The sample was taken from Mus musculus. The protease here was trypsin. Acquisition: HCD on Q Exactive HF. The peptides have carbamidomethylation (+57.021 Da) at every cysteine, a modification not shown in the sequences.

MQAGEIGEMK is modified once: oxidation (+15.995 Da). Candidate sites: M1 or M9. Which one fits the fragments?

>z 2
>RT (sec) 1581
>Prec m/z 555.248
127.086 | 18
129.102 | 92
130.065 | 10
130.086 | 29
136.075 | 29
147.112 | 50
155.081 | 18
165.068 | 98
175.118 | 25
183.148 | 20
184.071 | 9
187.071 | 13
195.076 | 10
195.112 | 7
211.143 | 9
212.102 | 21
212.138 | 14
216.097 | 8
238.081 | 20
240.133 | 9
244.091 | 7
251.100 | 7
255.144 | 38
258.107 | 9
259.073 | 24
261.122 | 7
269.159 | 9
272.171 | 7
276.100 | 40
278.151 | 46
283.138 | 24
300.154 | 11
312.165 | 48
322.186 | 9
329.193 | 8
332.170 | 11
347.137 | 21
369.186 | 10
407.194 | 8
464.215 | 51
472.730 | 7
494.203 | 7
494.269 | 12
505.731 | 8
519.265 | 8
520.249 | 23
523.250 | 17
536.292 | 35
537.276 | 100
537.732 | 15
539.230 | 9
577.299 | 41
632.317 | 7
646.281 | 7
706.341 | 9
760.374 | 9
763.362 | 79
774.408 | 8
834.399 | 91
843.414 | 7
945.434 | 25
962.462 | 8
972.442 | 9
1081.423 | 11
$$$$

M1 bears the modification, and the peptide is M(+15.99)QAGEIGEMK. The assignment to M1 agrees with y4 at 464.215, y7 at 763.362 and y8 at 834.399, while the assignment to M9 does not.

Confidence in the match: 99%
Fragment ions: 129.102 [y1-H2O] | 130.086 [y1-NH3] | 147.112 [y1] | 212.102 [b2-CH4SO] | 258.107 [internal AGE] | 259.073 [b2-NH3] | 276.100 [b2] | 278.151 [y2] | 283.138 [b3-CH4SO] | 300.154 [internal GEI] | 347.137 [b3] | 407.194 [y3] | 464.215 [y4] | 472.730 [y9-H2O^2] | 523.250 [p-CH4SO^2] | 577.299 [y5] | 646.281 [b6] | 706.341 [y6] | 763.362 [y7] | 834.399 [y8] | 945.434 [y9-NH3] | 962.462 [y9]